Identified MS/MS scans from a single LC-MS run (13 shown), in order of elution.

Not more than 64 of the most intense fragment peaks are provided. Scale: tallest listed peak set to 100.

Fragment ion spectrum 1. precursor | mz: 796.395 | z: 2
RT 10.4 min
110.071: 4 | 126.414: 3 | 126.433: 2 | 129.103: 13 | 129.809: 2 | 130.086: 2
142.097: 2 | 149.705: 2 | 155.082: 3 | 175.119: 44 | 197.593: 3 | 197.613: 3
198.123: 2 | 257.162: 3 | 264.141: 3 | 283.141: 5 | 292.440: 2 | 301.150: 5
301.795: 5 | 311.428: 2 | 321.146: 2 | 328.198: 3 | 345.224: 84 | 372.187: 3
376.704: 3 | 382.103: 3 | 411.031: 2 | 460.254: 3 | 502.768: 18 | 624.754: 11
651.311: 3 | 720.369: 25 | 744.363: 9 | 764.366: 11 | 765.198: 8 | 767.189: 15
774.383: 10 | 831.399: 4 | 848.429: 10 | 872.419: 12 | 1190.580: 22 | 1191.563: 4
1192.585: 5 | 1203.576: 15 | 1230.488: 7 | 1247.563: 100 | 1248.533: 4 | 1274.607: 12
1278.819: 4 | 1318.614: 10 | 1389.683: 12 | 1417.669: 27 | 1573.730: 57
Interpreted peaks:
y1	175.119
y3	345.224
y4	460.254
y6	720.369
y7	848.429
y8++	502.768
b3	301.150
b4	372.187
b7	744.363
b8	872.419
b11	1247.563
b12	1318.614
b13	1417.669
y2-NH3	257.162
y3-NH3	328.198
y7-NH3	831.399
y10-NH3	1203.576
y11-NH3	1274.607
b2-H2O	155.082
b3-H2O	283.141
a13	1389.683
Best hit: ATQASERQPYDAVR
Confidence: 0.99
Matched intensity: 65%
Cleavages seen: 9 of 13
Organism: Sordaria macrospora

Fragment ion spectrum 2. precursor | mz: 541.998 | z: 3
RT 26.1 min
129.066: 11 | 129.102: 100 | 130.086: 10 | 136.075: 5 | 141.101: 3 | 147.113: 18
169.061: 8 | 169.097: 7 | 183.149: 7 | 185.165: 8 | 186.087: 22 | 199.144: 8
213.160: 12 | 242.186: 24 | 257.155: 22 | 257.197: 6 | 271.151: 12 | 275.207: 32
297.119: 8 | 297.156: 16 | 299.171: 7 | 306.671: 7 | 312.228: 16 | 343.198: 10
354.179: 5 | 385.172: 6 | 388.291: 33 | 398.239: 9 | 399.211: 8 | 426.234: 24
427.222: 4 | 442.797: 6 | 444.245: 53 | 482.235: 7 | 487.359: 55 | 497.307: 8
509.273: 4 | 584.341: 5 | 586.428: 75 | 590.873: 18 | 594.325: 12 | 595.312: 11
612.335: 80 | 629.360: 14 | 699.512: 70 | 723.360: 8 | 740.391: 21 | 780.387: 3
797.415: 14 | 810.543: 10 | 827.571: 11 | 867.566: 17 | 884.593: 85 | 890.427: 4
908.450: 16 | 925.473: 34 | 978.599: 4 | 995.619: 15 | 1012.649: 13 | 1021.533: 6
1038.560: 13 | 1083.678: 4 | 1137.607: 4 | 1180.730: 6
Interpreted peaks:
y1	147.113
y2	275.207
y3	388.291
y4	487.359
y5	586.428
y6	699.512
y7	827.571
y8	884.593
y8++	442.797
y9	1012.649
y10	1083.678
y11	1180.730
y11++	590.873
b3	343.198
b4	444.245
b5++	271.151
b6	612.335
b6++	306.671
b7	740.391
b8	797.415
b8++	399.211
b9	925.473
b10	1038.560
y1-H2O	129.102
y1-NH3	130.086
y2-H2O	257.197
y7-NH3	810.543
y8-NH3	867.566
y9-NH3	995.619
b4-H2O	426.234
b4-NH3	427.222
b6-H2O	594.325
b6-NH3	595.312
b7-NH3	723.360
b8-NH3	780.387
b9-NH3	908.450
b10-NH3	1021.533
a6	584.341
int. PA-CO	141.101
int. PA	169.097
int. LV-CO	185.165
int. QG	186.087
int. VV	199.144
int. LV	213.160
int. LK	242.186
int. PAQ	297.156
int. GQL	299.171
int. LVV	312.228
int. PAQG	354.179
int. DTPA	385.172
int. GQLV	398.239
int. PAQGQ	482.235
Best hit: KVDTPAQGQLVVLKK
Confidence: 0.99
Matched intensity: 92%
Cleavages seen: 12 of 14
Organism: Sordaria macrospora

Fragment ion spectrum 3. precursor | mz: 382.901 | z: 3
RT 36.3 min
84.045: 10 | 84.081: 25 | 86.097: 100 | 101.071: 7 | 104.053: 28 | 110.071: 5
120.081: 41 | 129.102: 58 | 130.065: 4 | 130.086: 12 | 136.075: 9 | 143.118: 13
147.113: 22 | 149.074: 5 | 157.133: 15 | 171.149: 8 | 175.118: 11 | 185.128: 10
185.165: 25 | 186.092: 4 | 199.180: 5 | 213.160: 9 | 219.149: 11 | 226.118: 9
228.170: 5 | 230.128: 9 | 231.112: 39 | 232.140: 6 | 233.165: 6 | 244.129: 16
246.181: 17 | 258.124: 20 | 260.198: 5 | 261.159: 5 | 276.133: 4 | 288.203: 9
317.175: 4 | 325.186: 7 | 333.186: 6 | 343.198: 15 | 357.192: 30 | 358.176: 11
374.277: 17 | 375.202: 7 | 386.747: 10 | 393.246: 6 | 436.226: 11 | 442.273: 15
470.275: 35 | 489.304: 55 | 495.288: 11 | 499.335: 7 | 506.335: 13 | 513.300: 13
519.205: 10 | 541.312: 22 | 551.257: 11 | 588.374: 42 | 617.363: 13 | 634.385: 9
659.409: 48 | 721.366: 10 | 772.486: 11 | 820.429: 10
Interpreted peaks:
y1	147.113
y2	246.181
y3	374.277
y4	489.304
y5	588.374
y6	659.409
y7	772.486
y7++	386.747
b2	276.133
b3	375.202
y1-H2O	129.102
y1-NH3	130.086
y2-H2O	228.170
b2-H2O	258.124
b3-H2O	357.192
b3-NH3	358.176
b4-H2O	470.275
b5-H2O	541.312
a1	101.071
int. LA-CO	157.133
int. LA	185.128
int. VL-CO	185.165
int. VL	213.160
int. DK	244.129
int. VDK	343.198
immonium Q-NH3	84.045
immonium K-NH3	84.081
immonium L/I	86.097
immonium F	120.081
Best hit: QFVLAVDKVK
Confidence: 0.99
Matched intensity: 67%
Cleavages seen: 8 of 9
Organism: Sordaria macrospora

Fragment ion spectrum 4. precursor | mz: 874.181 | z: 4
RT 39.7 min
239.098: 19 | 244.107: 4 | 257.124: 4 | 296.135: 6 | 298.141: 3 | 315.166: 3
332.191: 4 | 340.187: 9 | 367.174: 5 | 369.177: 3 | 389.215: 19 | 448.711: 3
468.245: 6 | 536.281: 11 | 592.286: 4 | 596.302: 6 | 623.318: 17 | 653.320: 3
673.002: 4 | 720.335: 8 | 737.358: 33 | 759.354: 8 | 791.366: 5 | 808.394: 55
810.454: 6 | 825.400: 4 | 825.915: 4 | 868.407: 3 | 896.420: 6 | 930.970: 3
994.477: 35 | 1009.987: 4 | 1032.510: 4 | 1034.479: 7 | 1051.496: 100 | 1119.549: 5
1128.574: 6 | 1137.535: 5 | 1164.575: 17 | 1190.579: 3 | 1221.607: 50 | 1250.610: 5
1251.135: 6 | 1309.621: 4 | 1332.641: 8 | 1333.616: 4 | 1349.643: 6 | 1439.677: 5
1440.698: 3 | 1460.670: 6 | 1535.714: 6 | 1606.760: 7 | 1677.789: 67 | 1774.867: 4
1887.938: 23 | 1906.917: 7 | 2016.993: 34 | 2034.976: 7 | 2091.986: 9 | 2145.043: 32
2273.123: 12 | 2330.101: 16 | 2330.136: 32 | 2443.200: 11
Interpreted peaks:
y3	332.191
y4	389.215
y5	536.281
y6	623.318
y7	737.358
y7++	369.177
y8	808.394
y9	994.477
y10	1051.496
y11	1164.575
y12	1221.607
y13	1349.643
b3	296.135
b4	367.174
b8	759.354
b9	896.420
b9++	448.711
b13	1309.621
b15	1535.714
b16	1606.760
b17	1677.789
b18	1774.867
b18+++	592.286
b19	1887.938
b20	2016.993
b20+++	673.002
b21	2145.043
b22	2273.123
b23	2330.136
b24	2443.200
b25++	1250.610
y3-NH3	315.166
y7-NH3	720.335
y8-NH3	791.366
y13-NH3	1332.641
y14-NH3	1460.670
b11-H2O	1034.479
int. GW	244.107
int. QQ	257.124
int. PEA	298.141
int. PIE	340.187
int. PIEQ	468.245
int. PIEQQ	596.302
Best hit: THGAGPTHHVGKEPEAAPIEQQGLGWANSFGQGK
Confidence: 0.99
Matched intensity: 85%
Cleavages seen: 22 of 33
Organism: Sordaria macrospora

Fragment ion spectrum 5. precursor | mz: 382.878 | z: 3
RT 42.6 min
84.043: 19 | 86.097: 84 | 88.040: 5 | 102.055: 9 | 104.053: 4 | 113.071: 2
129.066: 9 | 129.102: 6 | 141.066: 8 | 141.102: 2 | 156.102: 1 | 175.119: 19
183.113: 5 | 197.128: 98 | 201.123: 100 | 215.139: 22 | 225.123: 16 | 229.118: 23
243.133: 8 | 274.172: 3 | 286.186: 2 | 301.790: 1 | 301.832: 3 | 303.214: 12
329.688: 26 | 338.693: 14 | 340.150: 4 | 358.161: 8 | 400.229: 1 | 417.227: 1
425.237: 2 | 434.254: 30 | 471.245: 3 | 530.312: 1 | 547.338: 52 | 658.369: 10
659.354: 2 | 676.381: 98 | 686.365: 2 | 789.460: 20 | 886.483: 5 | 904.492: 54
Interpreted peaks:
y1	175.119
y2	303.214
y3	434.254
y4	547.338
y4++	274.172
y5	676.381
y5++	338.693
y6	789.460
y7	904.492
b2	243.133
b3	358.161
b4	471.245
y2-NH3	286.186
y3-NH3	417.227
y4-NH3	530.312
y5-H2O	658.369
y5-NH3	659.354
y5-H2O++	329.688
y7-H2O	886.483
b2-H2O	225.123
b3-H2O	340.150
a1	102.055
a2	215.139
int. LD-CO	201.123
int. LD	229.118
immonium E-H2O	84.043
immonium L/I	86.097
immonium D	88.040
immonium M	104.053
Best hit: ELDIELMKR
Confidence: 0.99
Matched intensity: 82%
Cleavages seen: 7 of 8
Organism: Sordaria macrospora

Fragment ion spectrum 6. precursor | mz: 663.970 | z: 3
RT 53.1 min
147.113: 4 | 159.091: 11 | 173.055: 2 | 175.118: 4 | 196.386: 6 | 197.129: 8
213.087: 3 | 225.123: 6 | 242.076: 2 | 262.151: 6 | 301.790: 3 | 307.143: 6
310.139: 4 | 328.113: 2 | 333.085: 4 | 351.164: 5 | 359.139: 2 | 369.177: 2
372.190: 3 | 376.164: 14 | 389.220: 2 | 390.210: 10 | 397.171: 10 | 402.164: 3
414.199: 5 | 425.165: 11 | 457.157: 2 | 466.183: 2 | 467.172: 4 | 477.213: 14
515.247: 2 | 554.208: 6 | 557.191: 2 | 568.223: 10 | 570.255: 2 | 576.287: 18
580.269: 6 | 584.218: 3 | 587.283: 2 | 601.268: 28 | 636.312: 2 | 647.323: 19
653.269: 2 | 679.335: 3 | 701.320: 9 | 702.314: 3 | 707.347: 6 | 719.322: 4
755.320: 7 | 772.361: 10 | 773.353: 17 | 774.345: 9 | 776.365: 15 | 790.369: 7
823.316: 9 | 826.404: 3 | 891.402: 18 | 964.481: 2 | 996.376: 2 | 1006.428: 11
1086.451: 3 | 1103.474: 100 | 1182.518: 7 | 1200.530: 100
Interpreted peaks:
y1	175.118
y2	262.151
y3	390.210
y4	576.287
y5	647.323
y6	776.365
y7	891.402
y8	1006.428
y9	1103.474
y10	1200.530
b3	389.220
b6	719.322
b7	790.369
y9-NH3	1086.451
y10-H2O	1182.518
b3-NH3	372.190
b5-H2O	587.283
b6-H2O	701.320
b6-NH3	702.314
b7-H2O	772.361
b7-NH3	773.353
int. PD	213.087
int. PPD	310.139
int. PDD	328.113
int. TDNA	402.164
int. PPDD	425.165
int. PDDE	457.157
int. PPDDE	554.208
immonium W	159.091
Best hit: QFLTDNAPPDDEAWQSR
Confidence: 0.99
Matched intensity: 67%
Cleavages seen: 12 of 16
Organism: Sordaria macrospora

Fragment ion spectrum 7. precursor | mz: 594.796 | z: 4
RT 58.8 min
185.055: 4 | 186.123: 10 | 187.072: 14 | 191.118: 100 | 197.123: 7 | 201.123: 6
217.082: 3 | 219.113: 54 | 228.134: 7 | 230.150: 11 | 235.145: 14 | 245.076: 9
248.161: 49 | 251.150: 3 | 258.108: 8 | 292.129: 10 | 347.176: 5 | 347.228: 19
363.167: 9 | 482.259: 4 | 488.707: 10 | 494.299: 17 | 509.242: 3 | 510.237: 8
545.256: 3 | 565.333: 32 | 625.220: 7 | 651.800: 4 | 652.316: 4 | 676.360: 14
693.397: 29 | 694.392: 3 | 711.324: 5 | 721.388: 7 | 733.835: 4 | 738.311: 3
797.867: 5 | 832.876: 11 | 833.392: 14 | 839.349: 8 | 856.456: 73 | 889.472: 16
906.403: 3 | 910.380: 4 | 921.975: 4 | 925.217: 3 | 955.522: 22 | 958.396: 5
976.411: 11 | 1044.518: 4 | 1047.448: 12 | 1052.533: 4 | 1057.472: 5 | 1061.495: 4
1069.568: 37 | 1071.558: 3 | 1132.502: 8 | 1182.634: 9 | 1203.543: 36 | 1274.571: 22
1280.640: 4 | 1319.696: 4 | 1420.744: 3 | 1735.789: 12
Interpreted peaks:
y2	248.161
y3	347.228
y4	494.299
y5	565.333
y6	693.397
y7	856.456
y8	955.522
y9	1069.568
y10	1182.634
y11	1319.696
y12	1420.744
y16++	921.975
b2	219.113
b10	1057.472
b13++	711.324
b16++	906.403
y2-H2O	230.150
y6-NH3	676.360
y9-NH3	1052.533
b15-H2O++	833.392
a2	191.118
int. AD	187.072
int. VT	201.123
int. DE-CO	217.082
int. LN	228.134
int. DE	245.076
int. HL	251.150
int. AAD	258.108
int. YQ	292.129
int. YQA	363.167
int. YQAF	510.237
Best hit: FAADEGDHLTHLNVYQAFVTK
Confidence: 0.99
Matched intensity: 69%
Cleavages seen: 13 of 20
Organism: Sordaria macrospora

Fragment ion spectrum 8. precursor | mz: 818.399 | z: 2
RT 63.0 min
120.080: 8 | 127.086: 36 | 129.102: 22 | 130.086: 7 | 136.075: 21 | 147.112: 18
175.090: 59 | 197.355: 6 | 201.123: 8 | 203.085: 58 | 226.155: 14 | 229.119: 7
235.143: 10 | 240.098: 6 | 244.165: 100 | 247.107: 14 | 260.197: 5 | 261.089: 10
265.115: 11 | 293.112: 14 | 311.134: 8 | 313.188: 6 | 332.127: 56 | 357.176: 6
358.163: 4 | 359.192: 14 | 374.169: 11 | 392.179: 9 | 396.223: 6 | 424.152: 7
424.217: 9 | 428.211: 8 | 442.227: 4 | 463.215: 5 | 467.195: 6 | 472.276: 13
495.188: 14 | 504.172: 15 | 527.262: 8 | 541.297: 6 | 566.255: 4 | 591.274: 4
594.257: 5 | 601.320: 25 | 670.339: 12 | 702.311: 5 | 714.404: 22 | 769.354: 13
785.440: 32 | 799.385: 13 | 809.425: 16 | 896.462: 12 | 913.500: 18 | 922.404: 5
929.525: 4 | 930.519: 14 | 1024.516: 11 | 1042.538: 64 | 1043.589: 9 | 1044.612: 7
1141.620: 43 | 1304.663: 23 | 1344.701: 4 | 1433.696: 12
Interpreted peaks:
y1	147.112
y2	244.165
y3	359.192
y4	472.276
y5	601.320
y6	714.404
y7	785.440
y8	913.500
y9	1042.538
y10	1141.620
y11	1304.663
y12	1433.696
b2	203.085
b3	332.127
b4	495.188
b5	594.257
b8	922.404
y1-H2O	129.102
y1-NH3	130.086
y2-H2O	226.155
y8-NH3	896.462
y9-H2O	1024.516
a2	175.090
a4	467.195
int. VE-CO	201.123
int. VE	229.119
int. ME	261.089
int. EY	293.112
int. QAI	313.188
int. VEQ	357.176
int. ELD	358.163
int. EYV-H2O	374.169
int. EYV	392.179
int. MEY	424.152
int. VEQA	428.211
int. EQAI	442.227
immonium Y	136.075
Best hit: AMEYVEQAIELDPK
Confidence: 0.99
Matched intensity: 75%
Cleavages seen: 12 of 13
Organism: Sordaria macrospora

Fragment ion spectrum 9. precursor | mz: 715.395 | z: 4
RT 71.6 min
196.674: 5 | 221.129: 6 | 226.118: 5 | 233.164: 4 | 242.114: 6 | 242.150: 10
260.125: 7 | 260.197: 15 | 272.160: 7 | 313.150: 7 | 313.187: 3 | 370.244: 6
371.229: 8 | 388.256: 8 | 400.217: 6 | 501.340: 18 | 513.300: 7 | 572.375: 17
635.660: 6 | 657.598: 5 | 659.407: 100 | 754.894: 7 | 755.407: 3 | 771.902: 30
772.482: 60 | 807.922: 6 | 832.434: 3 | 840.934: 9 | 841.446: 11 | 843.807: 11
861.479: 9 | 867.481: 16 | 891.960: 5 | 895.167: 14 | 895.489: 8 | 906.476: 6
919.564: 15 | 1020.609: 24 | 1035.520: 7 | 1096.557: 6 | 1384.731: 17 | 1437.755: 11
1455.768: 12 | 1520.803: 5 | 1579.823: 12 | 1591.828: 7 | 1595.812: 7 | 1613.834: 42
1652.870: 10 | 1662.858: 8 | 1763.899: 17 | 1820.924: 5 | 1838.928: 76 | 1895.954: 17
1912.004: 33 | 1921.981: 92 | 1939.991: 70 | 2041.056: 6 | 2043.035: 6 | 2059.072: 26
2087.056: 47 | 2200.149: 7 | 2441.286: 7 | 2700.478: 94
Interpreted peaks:
y2	260.197
y3	388.256
y4	501.340
y5	572.375
y6	659.407
y7	772.482
y8	919.564
y9	1020.609
y25	2700.478
b3	260.125
b15++	771.902
b16	1613.834
b18	1838.928
b19	1939.991
b20	2087.056
b21	2200.149
y3-H2O	370.244
y3-NH3	371.229
b3-H2O	242.114
b4-H2O	313.150
b16-H2O	1595.812
b18-H2O	1820.924
b19-H2O	1921.981
b20-NH3++	1035.520
a19	1912.004
a20	2059.072
int. PQ	226.118
int. LQ	242.150
int. LSA	272.160
int. ALQ	313.187
int. SALQ	400.217
Best hit: SATAASFIRPTRPADAPQTFLSALQLK
Confidence: 0.90
Matched intensity: 75%
Cleavages seen: 12 of 26
Organism: Sordaria macrospora

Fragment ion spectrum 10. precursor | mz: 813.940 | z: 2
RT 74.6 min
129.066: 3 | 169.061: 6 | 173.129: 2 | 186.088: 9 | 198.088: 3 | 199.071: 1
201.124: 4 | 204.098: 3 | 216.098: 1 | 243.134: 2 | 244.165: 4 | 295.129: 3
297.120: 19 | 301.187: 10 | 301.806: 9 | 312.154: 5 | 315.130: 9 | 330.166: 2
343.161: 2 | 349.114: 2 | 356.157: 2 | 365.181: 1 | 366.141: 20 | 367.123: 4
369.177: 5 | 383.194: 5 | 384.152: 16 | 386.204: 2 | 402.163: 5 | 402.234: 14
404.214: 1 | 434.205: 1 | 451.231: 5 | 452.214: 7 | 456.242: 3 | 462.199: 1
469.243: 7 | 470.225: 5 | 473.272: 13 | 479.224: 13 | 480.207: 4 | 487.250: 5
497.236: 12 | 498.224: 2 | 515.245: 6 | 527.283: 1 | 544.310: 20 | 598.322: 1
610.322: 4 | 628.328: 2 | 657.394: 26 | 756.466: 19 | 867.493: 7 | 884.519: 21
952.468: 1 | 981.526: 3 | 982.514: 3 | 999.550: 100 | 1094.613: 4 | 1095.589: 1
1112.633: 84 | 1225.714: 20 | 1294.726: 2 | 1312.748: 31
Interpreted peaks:
y2	244.165
y3	301.187
y4	402.234
y5	473.272
y6	544.310
y7	657.394
y8	756.466
y9	884.519
y10	999.550
y11	1112.633
y12	1225.714
y13	1312.748
b3	315.130
b4	402.163
b5	515.245
b6	628.328
y5-NH3	456.242
y6-NH3	527.283
y9-NH3	867.493
y10-NH3	982.514
y11-H2O	1094.613
y13-H2O	1294.726
b2-H2O	169.061
b3-H2O	297.120
b4-H2O	384.152
b5-H2O	497.236
b5-NH3	498.224
b6-H2O	610.322
b9-H2O	952.468
a5	487.250
int. SL-CO	173.129
int. GQ	186.088
int. QS-H2O	198.088
int. SL	201.124
int. QS	216.098
int. DQV	343.161
int. GQSL	386.204
Best hit: EGQSLIDQVIAATGPK
Confidence: 0.99
Matched intensity: 81%
Cleavages seen: 12 of 15
Organism: Sordaria macrospora

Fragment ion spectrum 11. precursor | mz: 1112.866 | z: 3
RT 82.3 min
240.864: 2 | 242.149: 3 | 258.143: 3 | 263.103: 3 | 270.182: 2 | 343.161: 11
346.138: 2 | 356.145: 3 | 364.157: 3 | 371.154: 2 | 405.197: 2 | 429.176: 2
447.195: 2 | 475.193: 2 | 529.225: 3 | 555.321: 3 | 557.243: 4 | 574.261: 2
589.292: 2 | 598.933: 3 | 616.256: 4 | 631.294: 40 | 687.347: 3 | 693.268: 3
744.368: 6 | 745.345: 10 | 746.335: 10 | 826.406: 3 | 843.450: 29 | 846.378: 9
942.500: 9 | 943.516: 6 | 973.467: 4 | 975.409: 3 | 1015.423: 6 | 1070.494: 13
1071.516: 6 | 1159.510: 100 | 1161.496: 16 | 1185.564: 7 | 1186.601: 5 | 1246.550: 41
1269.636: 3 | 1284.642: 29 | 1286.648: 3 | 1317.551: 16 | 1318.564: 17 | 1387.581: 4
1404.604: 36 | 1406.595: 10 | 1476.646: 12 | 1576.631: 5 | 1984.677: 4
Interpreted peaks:
y3	405.197
y5	631.294
y6	745.345
y7	846.378
y8	975.409
y10	1159.510
y11	1246.550
y13	1404.604
b3	270.182
b7	744.368
b8	843.450
b9	942.500
b12	1284.642
y2-H2O	258.143
y13-NH3	1387.581
b8-NH3	826.406
int. LQ	242.149
int. FD	263.103
int. VDQ	343.161
int. PEE	356.145
int. QM[+15.9949]QA	475.193
int. PSETN	529.225
Best hit: GVLQM[+15.9949]QAVVDQVIFDTTASASPSETNPEEEK
Confidence: 0.90
Matched intensity: 66%
Cleavages seen: 13 of 30
Organism: Sordaria macrospora

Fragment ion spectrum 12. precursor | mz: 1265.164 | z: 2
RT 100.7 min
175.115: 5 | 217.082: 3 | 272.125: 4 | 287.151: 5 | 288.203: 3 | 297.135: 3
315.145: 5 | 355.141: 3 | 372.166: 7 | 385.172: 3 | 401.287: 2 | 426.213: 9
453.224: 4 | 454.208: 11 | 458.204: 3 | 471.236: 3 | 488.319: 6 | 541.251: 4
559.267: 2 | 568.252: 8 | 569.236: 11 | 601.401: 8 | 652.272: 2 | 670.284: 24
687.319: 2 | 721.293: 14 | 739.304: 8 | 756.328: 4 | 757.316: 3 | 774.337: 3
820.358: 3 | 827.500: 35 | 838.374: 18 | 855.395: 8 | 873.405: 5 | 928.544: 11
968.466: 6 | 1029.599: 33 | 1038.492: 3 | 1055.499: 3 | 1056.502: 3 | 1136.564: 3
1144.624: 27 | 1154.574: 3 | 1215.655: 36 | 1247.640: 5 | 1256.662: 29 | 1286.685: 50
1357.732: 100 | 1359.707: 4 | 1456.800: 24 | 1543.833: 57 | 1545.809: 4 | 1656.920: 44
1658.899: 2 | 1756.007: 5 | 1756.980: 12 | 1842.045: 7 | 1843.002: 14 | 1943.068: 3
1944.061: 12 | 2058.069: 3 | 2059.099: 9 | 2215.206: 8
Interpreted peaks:
y2	288.203
y3	401.287
y4	488.319
y5	601.401
y7	827.500
y8	928.544
y9	1029.599
y10	1144.624
y11	1215.655
y12	1286.685
y13	1357.732
y14	1456.800
y15	1543.833
y16	1656.920
y17	1756.007
y18	1843.002
y19	1944.061
y20	2059.099
y22	2215.206
b2	315.145
b3	372.166
b4	471.236
b6	687.319
b7	774.337
b8	873.405
b2-H2O	297.135
b3-NH3	355.141
b4-H2O	453.224
b4-NH3	454.208
b5-H2O	568.252
b5-NH3	569.236
b6-NH3	670.284
b7-H2O	756.328
b7-NH3	757.316
b8-H2O	855.395
b10-NH3	1056.502
b11-H2O	1154.574
a2	287.151
prec-NH3++	1256.662
int. DT	217.082
int. GVD	272.125
int. WGVD	458.204
Best hit: QWGVDTSVLSVAAADTTPELSILR
Confidence: 0.99
Matched intensity: 84%
Cleavages seen: 20 of 23
Organism: Sordaria macrospora

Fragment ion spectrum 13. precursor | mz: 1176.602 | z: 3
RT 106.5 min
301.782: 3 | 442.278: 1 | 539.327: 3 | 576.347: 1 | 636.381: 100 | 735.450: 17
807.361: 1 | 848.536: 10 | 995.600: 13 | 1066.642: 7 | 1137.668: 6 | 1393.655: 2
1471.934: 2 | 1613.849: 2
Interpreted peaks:
y4	442.278
y5	539.327
y6	636.381
y7	735.450
y8	848.536
y9	995.600
y10	1066.642
y11	1137.668
b7	807.361
Best hit: SFADSWLVYPLHSTIATEDQEAAFLVPPPGLR
Confidence: 0.90
Matched intensity: 94%
Cleavages seen: 9 of 31
Organism: Sordaria macrospora

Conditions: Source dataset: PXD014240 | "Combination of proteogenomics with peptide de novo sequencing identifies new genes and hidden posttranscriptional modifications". The sample derives from Sordaria macrospora. Sample conditions: strain: R19027 (wild type); genotype: wild type; genome: PRJNA391581; material: mycelium; time: 7 days; medium: BMM liquid medium; method: trypsin digestion, pH 8. Proteins were proteolysed with trypsin.